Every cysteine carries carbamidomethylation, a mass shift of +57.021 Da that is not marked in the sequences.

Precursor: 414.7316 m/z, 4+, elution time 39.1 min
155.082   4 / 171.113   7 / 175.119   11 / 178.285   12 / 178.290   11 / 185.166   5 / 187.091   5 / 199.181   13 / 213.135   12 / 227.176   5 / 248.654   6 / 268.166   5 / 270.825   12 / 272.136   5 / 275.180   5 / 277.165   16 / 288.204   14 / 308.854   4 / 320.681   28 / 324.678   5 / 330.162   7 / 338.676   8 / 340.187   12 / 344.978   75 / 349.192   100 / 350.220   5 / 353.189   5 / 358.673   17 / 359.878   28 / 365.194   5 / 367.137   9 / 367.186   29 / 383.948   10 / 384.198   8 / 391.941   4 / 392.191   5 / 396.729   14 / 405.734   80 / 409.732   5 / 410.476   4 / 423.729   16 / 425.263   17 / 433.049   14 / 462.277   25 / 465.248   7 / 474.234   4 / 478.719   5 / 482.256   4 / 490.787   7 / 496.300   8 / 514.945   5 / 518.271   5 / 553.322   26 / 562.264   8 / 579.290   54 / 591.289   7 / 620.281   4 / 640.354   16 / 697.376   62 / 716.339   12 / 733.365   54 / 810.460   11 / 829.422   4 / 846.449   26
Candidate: IVHDNPGLLGSGAHLR
Posterior probability: 99%
Molecular formula: C72H118N24O21
Mass error: +4.2 ppm
Explained intensity: 80%
Cleavages seen: 14 of 15
From protein: Glucokinase (glk, P0A6V9)
Residues: 299-314
Neutral mass: 1654.897 Da
Peptide ends: one end was not made by the enzyme
Peak identities:
155.08  PG internal
171.11  GL internal
175.12  y1
185.17  a2
199.18  LL-CO internal
213.14  y3^2+
227.18  LL internal
248.65  y4^2+
268.17  PGL internal
270.83  y8^3+
277.17  y5^2+
288.20  y2
320.68  y6^2+
330.16  b6-NH3^2+
338.68  b6^2+
340.19  y7-H2O^2+
349.19  y7^2+
350.22  b3
358.67  b7-NH3^2+
359.88  y11^3+
367.14  HDN internal
367.19  b7^2+
396.73  y8-H2O^2+
405.73  y8^2+
410.48  parent-NH3^4+
423.73  b8^2+
425.26  y3
462.28  y9^2+
465.25  b4
490.79  y10^2+
496.30  y4
514.95  y15^3+
553.32  y5
562.26  b5-NH3
579.29  b5
640.35  y6
697.38  y7
716.34  b7-NH3
733.37  b7
810.46  y8
829.42  b8-NH3
846.45  b8

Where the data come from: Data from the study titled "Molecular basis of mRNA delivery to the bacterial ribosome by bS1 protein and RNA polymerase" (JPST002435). Organism of origin: Escherichia coli. Conditions of this sample: fraction: peptide SEC fraction 10. Enzymatic digestion was performed using trypsin. Instrument: Orbitrap Fusion Lumos (fragmentation by HCD).